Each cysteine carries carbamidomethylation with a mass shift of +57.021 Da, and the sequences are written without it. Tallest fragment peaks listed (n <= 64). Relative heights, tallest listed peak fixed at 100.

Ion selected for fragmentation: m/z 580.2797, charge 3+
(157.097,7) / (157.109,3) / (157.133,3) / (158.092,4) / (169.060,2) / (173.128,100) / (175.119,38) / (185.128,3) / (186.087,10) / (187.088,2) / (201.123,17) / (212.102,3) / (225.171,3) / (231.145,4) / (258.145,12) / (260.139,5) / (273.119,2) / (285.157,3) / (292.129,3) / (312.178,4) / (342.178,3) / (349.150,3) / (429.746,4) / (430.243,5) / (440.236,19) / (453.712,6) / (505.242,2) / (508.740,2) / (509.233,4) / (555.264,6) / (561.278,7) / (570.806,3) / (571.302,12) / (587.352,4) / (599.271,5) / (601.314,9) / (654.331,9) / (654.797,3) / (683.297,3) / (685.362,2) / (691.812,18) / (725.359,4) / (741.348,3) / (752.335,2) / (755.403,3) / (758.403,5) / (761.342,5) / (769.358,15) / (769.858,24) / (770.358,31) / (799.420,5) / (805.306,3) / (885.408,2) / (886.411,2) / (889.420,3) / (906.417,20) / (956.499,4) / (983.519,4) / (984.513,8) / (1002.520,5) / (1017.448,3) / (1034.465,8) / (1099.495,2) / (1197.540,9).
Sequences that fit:
1. SIGVGQYQHDVDQHR - secure, 99%
Molecular formula: C73H111N25O25; Monoisotopic mass: 1737.8183 Da; Error: -0.6 ppm; Share of listed intensity explained: 74%; Bond coverage: 11 of 14; Species: Ruegeria pomeroyi; Precursor neutral mass: 1737.817 Da; Order not fixed by the main ion series: S1-I2, G5-Q6, Y7-Q8
What each peak is:
a2+ 173.13
y1+ 175.12
y13++ iso1 770.36
y13++ 769.86
y7+ 906.42
y3+ 440.24
y11++ 691.81
b2+ 201.12
y6+ 769.36
b3+ 258.15
internal GQ 186.09
y5+ 654.33
y9+ 1197.54
internal GV 157.10
y7++ 453.71
y4+ 555.26
y9++ 599.27
y13-NH3++ 761.34
y1-NH3+ 158.09
y2+ 312.18
y8-NH3++ 509.23
y12++ 741.35
y11-NH3++ 683.30
internal GVGQ 342.18
internal QY 292.13
internal VGQ 285.16
internal GQY 349.15
y1-H2O+ 157.11
y8-NH3+ 1017.45
y6-NH3+ 752.34
y8-H2O++ 508.74

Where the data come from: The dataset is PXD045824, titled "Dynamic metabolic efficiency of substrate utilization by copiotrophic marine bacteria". Species in the dataset: Alteromonas macleodii and Ruegeria pomeroyi DSS-3. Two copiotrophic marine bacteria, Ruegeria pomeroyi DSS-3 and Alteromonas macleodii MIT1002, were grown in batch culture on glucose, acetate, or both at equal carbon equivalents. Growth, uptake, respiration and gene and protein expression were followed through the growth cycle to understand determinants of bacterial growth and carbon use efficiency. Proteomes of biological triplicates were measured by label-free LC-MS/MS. Sample details: strain: DSS-3; material: cells; medium: acetate. Protease for the digest: trypsin. The mass spectrometer was Orbitrap Fusion.